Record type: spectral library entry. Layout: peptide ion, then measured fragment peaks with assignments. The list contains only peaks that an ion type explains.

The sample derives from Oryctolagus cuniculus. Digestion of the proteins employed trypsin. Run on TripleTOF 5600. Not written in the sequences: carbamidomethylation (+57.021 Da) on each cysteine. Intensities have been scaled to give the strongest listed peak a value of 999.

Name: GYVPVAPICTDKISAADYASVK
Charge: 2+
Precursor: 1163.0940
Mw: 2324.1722
peak_list:
- [136.074, 414, "imm Y"]
- [193.096, 683, "a2"]
- [221.089, 592, "b2"]
- [246.181, 230, "y2"]
- [268.164, 999, "internal-PVA"]
- [333.210, 500, "y3"]
- [377.115, 460, "internal-CTD"]
- [389.215, 276, "a4"]
- [417.213, 279, "b4"]
- [490.195, 315, "internal-ICTD"]
- [505.206, 276, "internal-CTDK"]
- [567.316, 276, "y5"]
- [682.334, 276, "y6"]
- [715.343, 654, "internal-PICTDK"]
- [824.426, 184, "y8"]
- [869.934, 592, "y16^2"]
- [905.452, 177, "y17^2"]
- [911.450, 914, "y9"]
- [1003.515, 414, "y19^2"]
- [1024.534, 640, "y10"]
- [1152.620, 230, "y11"]
- [1267.668, 318, "y12"]
Match confidence: confident